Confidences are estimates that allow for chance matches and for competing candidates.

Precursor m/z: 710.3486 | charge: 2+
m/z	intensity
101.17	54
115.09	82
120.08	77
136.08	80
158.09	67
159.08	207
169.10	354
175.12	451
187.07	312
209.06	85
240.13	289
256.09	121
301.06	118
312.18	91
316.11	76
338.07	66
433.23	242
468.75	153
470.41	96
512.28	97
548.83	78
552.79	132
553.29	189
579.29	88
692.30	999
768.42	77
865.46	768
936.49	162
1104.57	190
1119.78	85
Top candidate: GEEPAAPQQTVHR [secure, 99%]
Formula: C59H94N20O21
Theoretical neutral mass: 1418.6902 Da
Error: -5.3 ppm
Intensity explained: 62%
Precursor neutral mass: 1418.683 Da
Identified fragments:
ion	m/z
y1-NH3+	158.09
a2+	159.08
internal-PA	169.10
y1+	175.12
b2+	187.07
internal-PAA	240.13
y2+	312.18
b3+	316.11
y7++	433.23
y8++	468.75
y4+	512.28
y10++	552.79
y6+	768.42
y7+	865.46
y8+	936.49
y10+	1104.57

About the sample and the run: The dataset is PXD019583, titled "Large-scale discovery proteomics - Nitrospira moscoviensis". Sample: Nitrospira moscoviensis. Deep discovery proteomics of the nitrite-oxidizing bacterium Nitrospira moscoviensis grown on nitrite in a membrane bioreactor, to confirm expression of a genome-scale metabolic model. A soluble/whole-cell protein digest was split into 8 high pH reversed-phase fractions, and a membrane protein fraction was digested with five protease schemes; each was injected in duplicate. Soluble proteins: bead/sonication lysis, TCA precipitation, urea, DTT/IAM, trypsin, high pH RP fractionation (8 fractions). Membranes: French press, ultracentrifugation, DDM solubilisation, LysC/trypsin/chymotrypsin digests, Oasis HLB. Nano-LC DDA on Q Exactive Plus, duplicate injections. Sample conditions: run type: fraction series; strain: M-1; genome: NZ_CP011801.1; material: cells; medium: NOB mineral salts medium with nitrite; setting: membrane bioreactor, steady state; extract: soluble protein fraction, high pH reversed-phase fractionated; fraction: high pH fraction 1. Digestion enzyme: trypsin.